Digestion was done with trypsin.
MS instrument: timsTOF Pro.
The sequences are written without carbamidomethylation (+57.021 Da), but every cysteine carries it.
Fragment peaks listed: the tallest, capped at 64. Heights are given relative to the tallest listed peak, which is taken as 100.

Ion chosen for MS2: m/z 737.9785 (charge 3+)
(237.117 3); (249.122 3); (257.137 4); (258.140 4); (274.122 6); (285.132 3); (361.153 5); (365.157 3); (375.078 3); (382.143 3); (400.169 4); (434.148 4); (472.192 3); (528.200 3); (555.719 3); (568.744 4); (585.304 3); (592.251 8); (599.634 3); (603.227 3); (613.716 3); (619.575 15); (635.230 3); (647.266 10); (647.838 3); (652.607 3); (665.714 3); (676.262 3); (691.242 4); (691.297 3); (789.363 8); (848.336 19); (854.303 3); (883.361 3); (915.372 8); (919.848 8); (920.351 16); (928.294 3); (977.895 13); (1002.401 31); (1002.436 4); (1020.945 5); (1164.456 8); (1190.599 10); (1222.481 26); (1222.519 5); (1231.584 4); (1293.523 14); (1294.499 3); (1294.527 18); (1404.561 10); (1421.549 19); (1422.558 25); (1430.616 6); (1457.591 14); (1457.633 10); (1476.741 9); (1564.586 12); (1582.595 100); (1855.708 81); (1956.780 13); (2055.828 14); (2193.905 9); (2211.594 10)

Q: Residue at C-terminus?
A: R (arginine).

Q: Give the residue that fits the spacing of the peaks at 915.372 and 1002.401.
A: The gap comes to 87.029. The residue that fits is serine (S), residue mass 87.032.

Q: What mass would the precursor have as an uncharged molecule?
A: 2210.914 Da, which is the difference m/z − 1.00728 multiplied by 3.

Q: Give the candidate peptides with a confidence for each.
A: GVTVCICEAGYSGEHCQER
Conf.: 0.99

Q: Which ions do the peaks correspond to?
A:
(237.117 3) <?>; (249.122 3) <?>; (257.137 4) <?>; (258.140 4) <b3+>; (274.122 6) <internal CI>; (285.132 3) <?>; (361.153 5) <internal TVC>; (365.157 3) <y5++>; (375.078 3) <?>; (382.143 3) <?>; (400.169 4) <?>; (434.148 4) <internal CIC>; (472.192 3) <?>; (528.200 3) <?>; (555.719 3) <?>; (568.744 4) <?>; (585.304 3) <?>; (592.251 8) <y4+>; (599.634 3) <?>; (603.227 3) <y10-NH3++>; (613.716 3) <?>; (619.575 15) <?>; (635.230 3) <?>; (647.266 10) <y11++>; (647.838 3) <?>; (652.607 3) <?>; (665.714 3) <?>; (676.262 3) <?>; (691.242 4) <?>; (691.297 3) <?>; (789.363 8) <?>; (848.336 19) <y14++>; (854.303 3) <?>; (883.361 3) <?>; (915.372 8) <y7+>; (919.848 8) <y15-NH3++>; (920.351 16) <y15-NH3++ isotope>; (928.294 3) <?>; (977.895 13) <y16++>; (1002.401 31) <y8+>; (1002.436 4) <?>; (1020.945 5) <?>; (1164.456 8) <?>; (1190.599 10) <?>; (1222.481 26) <y10+>; (1222.519 5) <?>; (1231.584 4) <?>; (1293.523 14) <y11+>; (1294.499 3) <?>; (1294.527 18) <y11+ isotope>; (1404.561 10) <y12-H2O+>; (1421.549 19) <?>; (1422.558 25) <y12+>; (1430.616 6) <?>; (1457.591 14) <?>; (1457.633 10) <?>; (1476.741 9) <?>; (1564.586 12) <y13-H2O+>; (1582.595 100) <y13+>; (1855.708 81) <y15+>; (1956.780 13) <?>; (2055.828 14) <y17+>; (2193.905 9) <?>; (2211.594 10) <?>

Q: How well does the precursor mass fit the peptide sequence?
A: Calculated m/z 737.9787 implies an error of -0.3 ppm.

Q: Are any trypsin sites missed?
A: It has none.

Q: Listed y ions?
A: y4, y5, y7, y8, y10, y11, y12, y13, y14, y15, y16 and y17.